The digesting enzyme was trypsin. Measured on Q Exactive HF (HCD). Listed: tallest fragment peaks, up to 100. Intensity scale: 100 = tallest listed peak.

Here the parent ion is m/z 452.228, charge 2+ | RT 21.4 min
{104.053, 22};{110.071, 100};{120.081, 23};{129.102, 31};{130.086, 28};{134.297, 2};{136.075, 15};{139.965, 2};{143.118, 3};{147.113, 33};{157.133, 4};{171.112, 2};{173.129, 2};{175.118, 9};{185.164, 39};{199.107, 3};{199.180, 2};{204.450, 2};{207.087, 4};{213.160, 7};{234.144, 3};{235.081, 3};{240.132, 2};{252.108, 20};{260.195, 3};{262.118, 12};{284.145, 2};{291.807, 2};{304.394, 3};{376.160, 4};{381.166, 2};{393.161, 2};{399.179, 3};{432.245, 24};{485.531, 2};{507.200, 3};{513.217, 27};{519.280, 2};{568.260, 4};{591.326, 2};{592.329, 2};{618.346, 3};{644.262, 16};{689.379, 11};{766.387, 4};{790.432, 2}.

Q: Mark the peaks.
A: y1 +K 147.113; y2 +L 260.195; y6 766.387; b2 +HN 252.108; b3 +F 399.179; b4 +N 513.217; b5 +M 644.262; y1-H2O 129.102; y1-NH3 130.086; b2-NH3 235.081; b3-H2O 381.166; internal-NF 262.118; internal-NFN 376.160; internal-FNM 393.161; internal-NFNM 507.200; immonium M 104.053; immonium H 110.071; immonium F 120.081

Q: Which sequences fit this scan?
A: HNFNMLK (very high, 98%)

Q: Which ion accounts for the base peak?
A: The annotation at m/z 110.071 is immonium H, which stands for the immonium ion of histidine.